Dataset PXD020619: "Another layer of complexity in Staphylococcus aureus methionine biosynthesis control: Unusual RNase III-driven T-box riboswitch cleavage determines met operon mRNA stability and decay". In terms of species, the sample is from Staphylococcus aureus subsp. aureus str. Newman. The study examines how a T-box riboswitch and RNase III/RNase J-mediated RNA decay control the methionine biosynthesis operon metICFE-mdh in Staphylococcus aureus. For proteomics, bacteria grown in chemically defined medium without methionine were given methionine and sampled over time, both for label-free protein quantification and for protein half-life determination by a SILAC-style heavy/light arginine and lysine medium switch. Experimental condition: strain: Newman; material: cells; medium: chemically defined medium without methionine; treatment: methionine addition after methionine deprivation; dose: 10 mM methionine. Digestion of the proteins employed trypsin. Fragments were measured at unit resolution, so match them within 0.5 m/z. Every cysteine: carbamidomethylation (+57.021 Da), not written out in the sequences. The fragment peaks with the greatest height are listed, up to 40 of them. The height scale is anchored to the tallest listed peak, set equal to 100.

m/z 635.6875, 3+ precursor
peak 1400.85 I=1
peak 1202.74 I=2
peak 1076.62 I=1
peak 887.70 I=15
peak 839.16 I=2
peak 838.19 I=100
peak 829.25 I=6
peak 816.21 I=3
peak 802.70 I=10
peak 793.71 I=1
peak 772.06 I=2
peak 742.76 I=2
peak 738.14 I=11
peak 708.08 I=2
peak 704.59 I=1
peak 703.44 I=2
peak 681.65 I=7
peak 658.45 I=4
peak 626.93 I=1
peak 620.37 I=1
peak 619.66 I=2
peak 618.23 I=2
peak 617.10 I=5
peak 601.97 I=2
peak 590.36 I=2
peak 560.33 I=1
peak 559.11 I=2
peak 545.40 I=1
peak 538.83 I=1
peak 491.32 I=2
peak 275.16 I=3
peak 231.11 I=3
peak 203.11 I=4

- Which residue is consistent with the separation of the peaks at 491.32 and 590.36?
  With a residue mass of 99.07, valine (V) matches the gap of 99.04.

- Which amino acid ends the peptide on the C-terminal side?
  Lysine (K)

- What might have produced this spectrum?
  MVAELERPYILVTDKK - 99%

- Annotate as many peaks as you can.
  - y14(2+), 838.19
- y15(2+), 887.70
- y12(2+), 738.14
- y13(2+), 802.70
- y11(2+), 681.65
- y10(2+), 617.10
- a2, 203.11
- b11(2+), 658.45
- b14(2+), 816.21
- b2, 231.11
- y2, 275.16
- b10(2+), 601.97
- y6, 703.44
- y5, 590.36
- y14(3+), 559.11
- y4, 491.32
- y9, 1076.62
- y6+i, 704.59

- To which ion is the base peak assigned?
  The signal at m/z 838.19 is annotated y14(2+): the last 14 residues (AELERPYILVTDKK), charge 2+.

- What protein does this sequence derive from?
  Chaperonin GroEL (groEL, A6QIM7), residues 209 to 224.

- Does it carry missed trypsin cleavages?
  Count: 1. Location: after K15.